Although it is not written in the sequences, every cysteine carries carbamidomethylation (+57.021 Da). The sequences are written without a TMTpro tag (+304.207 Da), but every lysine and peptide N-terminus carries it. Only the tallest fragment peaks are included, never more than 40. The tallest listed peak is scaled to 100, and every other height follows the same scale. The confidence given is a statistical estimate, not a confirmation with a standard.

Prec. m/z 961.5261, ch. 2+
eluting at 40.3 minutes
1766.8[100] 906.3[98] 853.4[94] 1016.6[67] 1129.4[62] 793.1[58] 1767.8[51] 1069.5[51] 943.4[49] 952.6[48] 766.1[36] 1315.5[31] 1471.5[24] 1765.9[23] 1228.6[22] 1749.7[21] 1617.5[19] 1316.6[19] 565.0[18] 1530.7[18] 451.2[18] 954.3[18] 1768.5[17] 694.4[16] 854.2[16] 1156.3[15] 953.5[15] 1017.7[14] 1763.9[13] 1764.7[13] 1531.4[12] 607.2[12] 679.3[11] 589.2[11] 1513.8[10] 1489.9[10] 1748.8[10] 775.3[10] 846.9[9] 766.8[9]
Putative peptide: SSQSVLYSSNNK (prob. 99%)
Chemical formula: C70[13C]14H138N18[15N]4O28
Calculated monoisotopic mass: 1921.0402 Da
Intensity explained: 64%
Bonds covered: 9 of 11
Protein's organism: Homo sapiens
Peak identities: 906.3 -> b6, 853.4 -> y5, 1016.6 -> y6, 1129.4 -> y7, 793.1 -> b5, 1069.5 -> b7, 952.6 -> p-18^2, 766.1 -> y4 or y11^2, 1315.5 -> y9, 1471.5 -> b11, 1228.6 -> y8, 1316.6 -> y9+i, 565.0 -> y2 or y7^2, 1530.7 -> y11, 451.2 -> y1 or a2, 694.4 -> b4, 1156.3 -> b8, 1017.7 -> y6+i, 607.2 -> b3, 679.3 -> y3, 589.2 -> b3-18, 775.3 -> b5-18

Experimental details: Taxon: Homo sapiens. The peptides result from digestion with trypsin. The instrument was Orbitrap Fusion Lumos, and the fragmentation method was CID. Expect fragment mass errors of up to 0.5 m/z.